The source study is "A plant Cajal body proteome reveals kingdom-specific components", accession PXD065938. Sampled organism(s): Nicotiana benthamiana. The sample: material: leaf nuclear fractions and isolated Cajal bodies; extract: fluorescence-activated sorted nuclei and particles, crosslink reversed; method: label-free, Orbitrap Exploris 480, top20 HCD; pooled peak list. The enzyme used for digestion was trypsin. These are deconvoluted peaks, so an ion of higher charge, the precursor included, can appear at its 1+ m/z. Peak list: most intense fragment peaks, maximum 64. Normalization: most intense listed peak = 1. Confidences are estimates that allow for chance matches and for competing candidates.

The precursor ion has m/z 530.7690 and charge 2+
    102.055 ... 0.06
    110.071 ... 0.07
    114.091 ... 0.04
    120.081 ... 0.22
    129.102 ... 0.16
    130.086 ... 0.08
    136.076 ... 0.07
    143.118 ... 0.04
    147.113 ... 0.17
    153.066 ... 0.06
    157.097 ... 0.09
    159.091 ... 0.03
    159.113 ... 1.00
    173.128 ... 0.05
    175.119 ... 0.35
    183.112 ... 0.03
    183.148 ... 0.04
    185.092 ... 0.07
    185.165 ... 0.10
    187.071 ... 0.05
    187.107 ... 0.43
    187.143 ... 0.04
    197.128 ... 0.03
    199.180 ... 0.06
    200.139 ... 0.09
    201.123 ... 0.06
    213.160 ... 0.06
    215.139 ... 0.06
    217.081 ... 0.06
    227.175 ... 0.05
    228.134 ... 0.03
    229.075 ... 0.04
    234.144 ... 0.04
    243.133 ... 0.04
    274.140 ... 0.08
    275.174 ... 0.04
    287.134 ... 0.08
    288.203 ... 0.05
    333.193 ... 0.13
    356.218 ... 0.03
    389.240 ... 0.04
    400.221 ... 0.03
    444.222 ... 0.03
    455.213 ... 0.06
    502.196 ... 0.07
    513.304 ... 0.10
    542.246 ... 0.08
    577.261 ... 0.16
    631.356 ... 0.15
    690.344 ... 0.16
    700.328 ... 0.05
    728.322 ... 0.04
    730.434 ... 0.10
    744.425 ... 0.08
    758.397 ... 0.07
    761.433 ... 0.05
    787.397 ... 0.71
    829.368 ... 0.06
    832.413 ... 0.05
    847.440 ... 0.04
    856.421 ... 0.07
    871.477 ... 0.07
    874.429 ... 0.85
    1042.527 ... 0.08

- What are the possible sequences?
  SVSPIDEWK
Reliability: 99%

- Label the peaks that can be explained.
  102.055 (imm E); 129.102 (y1-H2O); 130.086 (y1-NH3); 147.113 (y1); 157.097 (int SP-CO); 159.091 (imm W); 159.113 (a2); 185.092 (int SP); 187.107 (b2); 274.140 (b3); 333.193 (y2); 444.222 (y3-H2O); 455.213 (int PIDE); 577.261 (y4); 690.344 (y5); 787.397 (y6); 856.421 (y7-H2O); 874.429 (y7)

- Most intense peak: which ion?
  m/z 159.113 is labelled a2, which refers to the first 2 residues (SV), charge 1+, minus CO.

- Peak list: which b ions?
  b2 and b3.

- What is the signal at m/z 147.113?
  m/z 147.113 is assigned as y1, that is, the last residue (K), charge 1+.

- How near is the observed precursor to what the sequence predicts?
  Taking 530.7691 as the calculated m/z, the error equals -0.2 ppm.